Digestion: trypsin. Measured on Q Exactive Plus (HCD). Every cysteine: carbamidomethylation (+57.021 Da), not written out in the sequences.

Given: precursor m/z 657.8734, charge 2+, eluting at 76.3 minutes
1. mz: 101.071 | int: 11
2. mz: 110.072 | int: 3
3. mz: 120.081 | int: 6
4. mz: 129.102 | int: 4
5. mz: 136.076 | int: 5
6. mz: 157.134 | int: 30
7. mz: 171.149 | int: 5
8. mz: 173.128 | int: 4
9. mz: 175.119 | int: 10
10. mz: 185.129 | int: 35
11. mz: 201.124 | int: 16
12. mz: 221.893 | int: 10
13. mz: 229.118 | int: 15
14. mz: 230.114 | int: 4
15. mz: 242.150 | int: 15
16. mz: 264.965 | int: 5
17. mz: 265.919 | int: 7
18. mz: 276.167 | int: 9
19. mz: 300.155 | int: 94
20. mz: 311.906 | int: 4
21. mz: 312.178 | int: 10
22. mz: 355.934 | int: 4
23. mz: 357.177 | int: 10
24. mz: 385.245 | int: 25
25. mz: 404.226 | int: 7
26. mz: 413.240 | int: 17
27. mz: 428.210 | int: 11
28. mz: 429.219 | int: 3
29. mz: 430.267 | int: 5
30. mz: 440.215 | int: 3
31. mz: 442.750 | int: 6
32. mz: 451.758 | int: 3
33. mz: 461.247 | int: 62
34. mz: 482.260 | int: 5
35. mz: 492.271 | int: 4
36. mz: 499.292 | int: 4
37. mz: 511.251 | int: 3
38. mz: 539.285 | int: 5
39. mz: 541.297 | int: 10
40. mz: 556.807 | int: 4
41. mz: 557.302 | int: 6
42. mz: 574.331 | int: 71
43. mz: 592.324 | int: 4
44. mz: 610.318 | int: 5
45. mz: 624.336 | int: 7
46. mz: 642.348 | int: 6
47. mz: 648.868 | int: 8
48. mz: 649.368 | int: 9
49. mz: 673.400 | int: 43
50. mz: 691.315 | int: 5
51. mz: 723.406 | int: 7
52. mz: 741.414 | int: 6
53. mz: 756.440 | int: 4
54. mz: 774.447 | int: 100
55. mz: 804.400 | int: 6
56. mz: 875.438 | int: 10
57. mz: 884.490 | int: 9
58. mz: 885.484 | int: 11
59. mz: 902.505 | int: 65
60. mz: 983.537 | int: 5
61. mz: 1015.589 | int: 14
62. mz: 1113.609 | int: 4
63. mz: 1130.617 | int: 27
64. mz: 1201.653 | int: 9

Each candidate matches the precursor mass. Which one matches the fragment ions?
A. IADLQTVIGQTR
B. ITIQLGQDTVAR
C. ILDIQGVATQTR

Option A. The b and y ions that match come to 18 for A, 2 for B and 4 for C.

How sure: confident
Peak identities:
774.447: y7
300.155: b3
574.331: y5
902.505: y8
461.247: y4
673.400: y6
185.129: b2
157.134: a2
1130.617: y10
385.245: a4
413.240: b4
201.124: int. TV
229.118: int. DL
242.150: int. LQ
1015.589: y9
885.484: y8-NH3
101.071: imm. Q
541.297: b5
357.177: int. DLQ
175.119: y1
1201.653: y11
276.167: y2
649.368: precursor-H2O 2+ M+1
884.490: y8-H2O
648.868: precursor-H2O 2+
404.226: y3
723.406: b7-H2O
624.336: b6-H2O
557.302: y5-NH3
741.414: b7
442.750: y8-H2O 2+
642.348: b6
556.807: y10-H2O 2+
173.128: int. TV-CO
499.292: y9-H2O 2+
230.114: int. QT
756.440: y7-H2O
592.324: y11-H2O 2+
451.758: y8 2+